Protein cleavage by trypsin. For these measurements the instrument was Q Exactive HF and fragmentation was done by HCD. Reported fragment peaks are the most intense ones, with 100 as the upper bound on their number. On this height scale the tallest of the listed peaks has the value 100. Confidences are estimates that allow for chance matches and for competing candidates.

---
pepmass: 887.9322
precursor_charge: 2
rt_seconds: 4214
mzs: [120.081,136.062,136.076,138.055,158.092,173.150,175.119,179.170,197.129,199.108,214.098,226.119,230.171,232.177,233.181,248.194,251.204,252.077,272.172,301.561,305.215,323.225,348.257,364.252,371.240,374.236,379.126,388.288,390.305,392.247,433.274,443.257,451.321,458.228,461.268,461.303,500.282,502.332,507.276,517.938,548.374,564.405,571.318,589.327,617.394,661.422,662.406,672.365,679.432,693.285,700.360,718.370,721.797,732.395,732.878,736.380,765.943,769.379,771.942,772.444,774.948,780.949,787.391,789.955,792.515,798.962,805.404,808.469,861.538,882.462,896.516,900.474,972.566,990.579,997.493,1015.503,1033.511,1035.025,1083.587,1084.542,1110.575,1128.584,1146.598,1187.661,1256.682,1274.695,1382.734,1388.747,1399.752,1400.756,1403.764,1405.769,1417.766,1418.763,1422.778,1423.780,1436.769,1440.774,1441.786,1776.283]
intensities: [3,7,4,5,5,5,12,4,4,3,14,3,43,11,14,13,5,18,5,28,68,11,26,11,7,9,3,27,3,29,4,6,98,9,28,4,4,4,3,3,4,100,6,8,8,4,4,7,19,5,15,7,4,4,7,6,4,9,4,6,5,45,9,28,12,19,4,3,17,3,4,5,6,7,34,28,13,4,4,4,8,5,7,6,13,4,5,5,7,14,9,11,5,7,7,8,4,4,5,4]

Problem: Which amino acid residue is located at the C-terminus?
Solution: It is lysine (K).

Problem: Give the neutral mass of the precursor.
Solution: 1773.850 Da = 2 × (m/z − 1.00728).

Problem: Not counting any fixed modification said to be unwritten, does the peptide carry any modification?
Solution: Yes, as follows: a TMTpro tag on the N-terminus, phosphorylation on S2, phosphorylation on S5 and a TMTpro tag on K9.

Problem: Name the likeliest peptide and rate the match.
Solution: (+304.21)-SS(+79.97)QES(+79.97)LDIK(+304.21)
Match probability: 98%

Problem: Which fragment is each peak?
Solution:
whole tag 305.215
a1 364.252
b1 392.247
y1 451.321
b2-H3PO4 461.268
y2 564.405
b3-H3PO4 589.327
y3-H2O 661.422
y3-NH3 662.406
y3 679.432
b4-H3PO4 718.370
y4 792.515
y5-H3PO4 861.538
y6-H3PO4 990.579